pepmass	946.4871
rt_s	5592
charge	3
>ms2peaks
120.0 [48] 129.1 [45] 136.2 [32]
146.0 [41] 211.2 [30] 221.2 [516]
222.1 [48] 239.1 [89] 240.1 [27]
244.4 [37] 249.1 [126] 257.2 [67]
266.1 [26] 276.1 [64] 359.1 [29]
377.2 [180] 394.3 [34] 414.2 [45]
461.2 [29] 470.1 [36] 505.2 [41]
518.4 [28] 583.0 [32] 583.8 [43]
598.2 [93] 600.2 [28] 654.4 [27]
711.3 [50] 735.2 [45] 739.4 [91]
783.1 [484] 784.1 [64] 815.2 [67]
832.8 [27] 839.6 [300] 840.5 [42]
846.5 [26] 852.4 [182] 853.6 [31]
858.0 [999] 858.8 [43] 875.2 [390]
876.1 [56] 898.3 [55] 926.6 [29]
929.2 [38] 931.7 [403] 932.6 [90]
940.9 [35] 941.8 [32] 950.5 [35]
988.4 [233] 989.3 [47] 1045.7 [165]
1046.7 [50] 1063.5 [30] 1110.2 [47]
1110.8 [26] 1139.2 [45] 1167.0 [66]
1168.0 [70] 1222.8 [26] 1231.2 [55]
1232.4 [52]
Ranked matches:
* TFQQGGEDILALSGRVPGLYAETTTGR (prob. 0.99)
Molecular formula: C123H197N35O42
Theoretical neutral mass: 2836.4355 Da
Observed mass: 2836.439 Da
Residues whose order the peaks leave open: T1-F2, G14-L19, A21-R27
Explained peaks: 735.2 = y7, 898.3 = y8, 739.4 = y14++, 783.1 = y15++, 839.6 = y16++, 875.2 = y17++, 931.7 = y18++, 988.4 = y19++, 1045.7 = y20++, 1110.2 = y21++, 1167.0 = y23++, 1231.2 = y24++, 249.1 = b2, 377.2 = b3, 505.2 = b4, 858.0 = y25-H2O+++, 221.2 = a2, 120.0 = imm. F, 136.2 = imm. Y

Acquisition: Organisms in this study: Rhizobium sp. Leaf68 and Sphingomonas sp. Leaf257. Cleaved with trypsin. Spectra from Orbitrap Fusion, fragmentation method HCD. Fragment tolerance: 0.5 m/z.